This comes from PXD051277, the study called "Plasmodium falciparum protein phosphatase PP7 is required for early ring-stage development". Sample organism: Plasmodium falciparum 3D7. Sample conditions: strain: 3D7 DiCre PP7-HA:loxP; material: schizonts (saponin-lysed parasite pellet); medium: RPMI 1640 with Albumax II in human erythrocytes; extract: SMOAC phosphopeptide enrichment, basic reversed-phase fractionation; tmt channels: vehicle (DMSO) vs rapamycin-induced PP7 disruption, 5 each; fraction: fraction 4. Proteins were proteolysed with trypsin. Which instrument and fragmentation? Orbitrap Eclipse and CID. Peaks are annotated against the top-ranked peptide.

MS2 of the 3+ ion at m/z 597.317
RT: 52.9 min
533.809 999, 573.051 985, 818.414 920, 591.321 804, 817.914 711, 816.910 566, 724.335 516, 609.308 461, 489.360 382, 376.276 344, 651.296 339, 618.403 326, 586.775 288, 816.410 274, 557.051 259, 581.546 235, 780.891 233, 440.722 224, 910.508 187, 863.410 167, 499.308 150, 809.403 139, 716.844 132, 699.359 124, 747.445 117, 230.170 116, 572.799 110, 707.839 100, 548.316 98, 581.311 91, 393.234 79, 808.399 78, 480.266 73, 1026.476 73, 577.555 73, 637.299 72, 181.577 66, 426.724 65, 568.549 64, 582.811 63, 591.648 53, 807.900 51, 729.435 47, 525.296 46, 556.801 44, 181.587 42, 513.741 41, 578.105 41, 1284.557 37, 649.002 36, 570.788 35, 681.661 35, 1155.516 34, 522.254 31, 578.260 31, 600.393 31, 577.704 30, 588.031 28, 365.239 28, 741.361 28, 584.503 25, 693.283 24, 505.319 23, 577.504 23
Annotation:
mz,ion
376.276,y1+ +K[TMT6plex]
489.360,y2+ +I
618.403,y3+ +E
747.445,y4+ +E
910.508,y5+ +Y
533.809,y6++ +R
591.321,y7++ +D
699.359,y9++ +SE
393.234,b1+ +[TMT6plex]-Y
480.266,b2+ +S
609.308,b3+ +E
724.335,b4+ +D
440.722,b5++ +R
522.254,b6++ +Y
586.775,b7++ +E
651.296,b8++ +E
707.839,b9++ +I
600.393,y3-H2O+
729.435,y4-H2O+
525.296,y6-NH3++
582.811,y7-NH3++
863.410,b5-NH3+
1026.476,b6-NH3+
513.741,b6-NH3++
1155.516,b7-NH3+
578.260,b7-NH3++
1284.557,b8-NH3+
365.239,a1+
581.311,a3+
591.648,parent-NH3+++
230.170,intact tag
Putative peptide: [TMT6plex]-YSEDRYEEIK[TMT6plex] [99%]
Elemental formula: C74[13C]8H126N16[15N]2O26 | Calculated monoisotopic mass: 1788.9300 Da | Matched intensity: 52% | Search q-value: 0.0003 | Source protein: Elongation factor 1-alpha (PF3D7_1357000, Q8I0P6) | Protein positions: 160-169 | Species: Plasmodium falciparum | Order not shown by the fragments: none